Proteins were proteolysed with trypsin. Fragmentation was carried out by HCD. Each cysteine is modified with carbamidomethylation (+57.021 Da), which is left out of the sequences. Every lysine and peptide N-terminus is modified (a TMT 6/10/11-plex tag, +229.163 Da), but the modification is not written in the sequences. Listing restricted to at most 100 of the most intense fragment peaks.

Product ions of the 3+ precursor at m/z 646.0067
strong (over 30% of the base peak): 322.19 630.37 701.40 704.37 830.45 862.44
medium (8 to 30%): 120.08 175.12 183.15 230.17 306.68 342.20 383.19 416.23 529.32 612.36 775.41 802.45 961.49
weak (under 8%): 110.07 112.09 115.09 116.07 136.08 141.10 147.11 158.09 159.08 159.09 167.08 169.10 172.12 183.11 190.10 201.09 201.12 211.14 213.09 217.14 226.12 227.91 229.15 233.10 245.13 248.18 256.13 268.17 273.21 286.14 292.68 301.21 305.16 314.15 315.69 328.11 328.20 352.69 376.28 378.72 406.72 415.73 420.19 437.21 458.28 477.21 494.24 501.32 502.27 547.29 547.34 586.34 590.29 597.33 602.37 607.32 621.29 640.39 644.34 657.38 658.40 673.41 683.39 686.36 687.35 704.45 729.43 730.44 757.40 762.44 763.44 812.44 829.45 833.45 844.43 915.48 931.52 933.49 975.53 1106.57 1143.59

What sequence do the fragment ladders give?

Converting the precursor at m/z 646.0067 (3+) to neutral mass gives 1934.998 Da.

The y-ion series, read from the C-terminus, with a start of 19.018 (water plus a proton):
y1 175.12: +156.10 = R
y2 322.19: +147.07 = F
y3 437.21: +115.02 = D
y4 494.24: +57.03 = G
y5 607.32: +113.08 = L/I
y6 704.37: +97.05 = P
y7 775.41: +71.04 = A
y8 862.44: +87.03 = S
y9 975.53: +113.09 = L/I
y10 1106.57: +131.04 = M
From the end of the y ladder to the whole peptide (MH+): 829.44 = an unassigned stretch

Stepping through the b ions from the N-terminus, beginning from a proton (1.007):
b1 301.21: +300.20 = A with the terminal +229.16
b2 416.23: +115.02 = D
b3 529.32: +113.09 = L/I
b4 630.37: +101.05 = T
b5 701.40: +71.03 = A
b6 830.45: +129.05 = E
b7 961.49: +131.04 = M

Record: peptide ADLTAEMISAPLGDFR, matched; mass 1934.997 Da, calculated. The steps do not tell L from I, so the letters chosen there are not shown by the ladders.

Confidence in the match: 0.99
Peak labels: {"y1 +R": 175.12, "y2 +F": 322.19, "y3 +D": 437.21, "y4 +G": 494.24, "y5 +L": 607.32, "y6 +P": 704.37, "y6 2+": 352.69, "y7 +A": 775.41, "y8 +S": 862.44, "y9 +I": 975.53, "y10 +M": 1106.57, "b1 +A": 301.21, "b2 +D": 416.23, "b3 +L": 529.32, "b4 +T": 630.37, "b5 +A": 701.40, "b6 +E": 830.45, "b7 +M": 961.49, "y1-NH3": 158.09, "y2-NH3": 305.16, "y3-NH3": 420.19, "y4-NH3": 477.21, "y5-NH3": 590.29, "y6-H2O": 686.36, "y6-NH3": 687.35, "y7-H2O": 757.40, "y8-H2O": 844.43, "b4-H2O": 612.36, "b5-H2O": 683.39, "b6-H2O": 812.44, "b9-H2O": 1143.59, "a1": 273.21, "a3": 501.32, "a4": 602.37, "a5": 673.41, "a6": 802.45, "a7": 933.49, "int. AP-CO": 141.10, "int. SA": 159.08, "int. AP": 169.10, "int. IS-H2O": 183.11, "int. PL-CO": 183.15, "int. AE": 201.09, "int. IS": 201.12, "int. PL": 211.14, "int. MI-CO": 217.14, "int. MI": 245.13, "int. SAP": 256.13, "int. PLG": 268.17, "int. LGD": 286.14, "int. PLGD": 383.19, "immonium R-NH3": 112.09, "immonium F": 120.08, "tag ion": 230.17}